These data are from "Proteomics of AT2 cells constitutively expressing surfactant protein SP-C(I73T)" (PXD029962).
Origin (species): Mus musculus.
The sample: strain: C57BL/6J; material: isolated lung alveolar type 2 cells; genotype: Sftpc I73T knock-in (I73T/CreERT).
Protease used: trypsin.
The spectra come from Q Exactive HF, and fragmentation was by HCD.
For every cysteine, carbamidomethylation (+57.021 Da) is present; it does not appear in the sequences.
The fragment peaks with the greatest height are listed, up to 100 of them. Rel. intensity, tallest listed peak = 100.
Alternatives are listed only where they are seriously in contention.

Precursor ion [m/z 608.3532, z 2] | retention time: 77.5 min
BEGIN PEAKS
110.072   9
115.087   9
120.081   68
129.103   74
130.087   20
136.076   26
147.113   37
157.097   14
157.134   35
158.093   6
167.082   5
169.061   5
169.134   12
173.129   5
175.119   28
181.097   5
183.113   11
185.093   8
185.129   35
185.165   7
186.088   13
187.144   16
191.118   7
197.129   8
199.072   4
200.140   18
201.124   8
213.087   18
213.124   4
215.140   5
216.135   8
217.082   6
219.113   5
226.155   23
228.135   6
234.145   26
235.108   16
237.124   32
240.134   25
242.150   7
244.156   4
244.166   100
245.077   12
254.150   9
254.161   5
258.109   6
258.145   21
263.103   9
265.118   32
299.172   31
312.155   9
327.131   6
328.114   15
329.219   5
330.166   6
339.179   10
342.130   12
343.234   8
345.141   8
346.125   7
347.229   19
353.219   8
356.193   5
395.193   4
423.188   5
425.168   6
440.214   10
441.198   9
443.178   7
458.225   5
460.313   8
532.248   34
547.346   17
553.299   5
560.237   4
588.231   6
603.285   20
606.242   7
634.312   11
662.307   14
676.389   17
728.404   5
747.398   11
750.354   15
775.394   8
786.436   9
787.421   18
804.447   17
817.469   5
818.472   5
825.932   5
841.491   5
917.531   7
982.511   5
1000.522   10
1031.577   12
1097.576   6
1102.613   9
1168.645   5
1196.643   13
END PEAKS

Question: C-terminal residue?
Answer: It is lysine (K).

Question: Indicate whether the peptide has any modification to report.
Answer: No.

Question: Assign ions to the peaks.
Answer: 147.113 (y1), 234.145 (y2), 347.229 (y3), 460.313 (y4), 547.346 (y5), 676.389 (y6), 804.447 (y7), 917.531 (y8), 1031.577 (y9), 1102.613 (y10), 185.129 (b2), 299.172 (b3), 129.103 (y1-H2O), 130.087 (y1-NH3), 216.135 (y2-H2O), 329.219 (y3-H2O), 786.436 (y7-H2O), 787.421 (y7-NH3), 157.134 (a2), 312.155 (ESL-H2O internal), 327.131 (QES-H2O internal), 330.166 (ESL internal), 345.141 (QES internal), 356.193 (NLQ internal), 458.225 (LQES internal)

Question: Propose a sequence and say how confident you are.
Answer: IANLQESLLSK 99%

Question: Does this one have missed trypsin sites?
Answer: No site was missed.

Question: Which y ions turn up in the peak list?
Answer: y1, y2, y3, y4, y5, y6, y7, y8, y9 and y10.